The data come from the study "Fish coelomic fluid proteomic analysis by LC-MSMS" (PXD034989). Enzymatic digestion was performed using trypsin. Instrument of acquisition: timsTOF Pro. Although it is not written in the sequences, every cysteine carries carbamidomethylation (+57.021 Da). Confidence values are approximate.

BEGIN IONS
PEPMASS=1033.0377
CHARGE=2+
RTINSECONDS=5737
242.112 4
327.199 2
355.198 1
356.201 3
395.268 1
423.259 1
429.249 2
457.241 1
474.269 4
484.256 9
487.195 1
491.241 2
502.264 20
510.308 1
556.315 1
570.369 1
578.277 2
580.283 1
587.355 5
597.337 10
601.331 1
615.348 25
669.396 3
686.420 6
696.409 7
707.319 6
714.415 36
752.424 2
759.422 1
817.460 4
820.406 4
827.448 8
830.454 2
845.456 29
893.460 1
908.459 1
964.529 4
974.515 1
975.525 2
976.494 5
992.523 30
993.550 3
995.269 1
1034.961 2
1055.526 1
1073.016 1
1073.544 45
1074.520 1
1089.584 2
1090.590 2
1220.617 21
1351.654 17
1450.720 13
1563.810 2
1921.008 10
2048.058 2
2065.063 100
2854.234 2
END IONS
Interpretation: SGPLFIVMFPGVIESGSEAK
Posterior probability: 99%
Also possible: n/a
Mods: none; Formula: C95H149N21O28S; Theoretical neutral mass: 2064.0602 Da; Precursor mass error: +0.3 ppm; Bonds covered: 13 of 19; Measured neutral mass: 2064.061 Da
Assignments: 491.24 = y5, 578.28 = y6 +S, 707.32 = y7 +E, 820.41 = y8 +I, 976.49 = y10 +GV, 1073.54 = y11 +P, 1220.62 = y12 +F, 1351.65 = y13 +M, 1450.72 = y14 +V, 1563.81 = y15 +I, 1921.01 = y18 +PLF, 242.11 = b3 +SGP, 355.20 = b4 +L, 502.26 = b5 +F, 615.35 = b6 +I, 714.42 = b7 +V, 845.46 = b8 +M, 992.52 = b9 +F, 1089.58 = b10 +P, 1055.53 = y11-18, 484.26 = b5-18, 597.34 = b6-18, 696.41 = b7-18, 827.45 = b8-18, 974.52 = b9-18, 327.20 = a4, 474.27 = a5, 587.36 = a6, 686.42 = a7, 817.46 = a8, 964.53 = a9, 2065.06 = prec, 975.53 = b9-18 isotope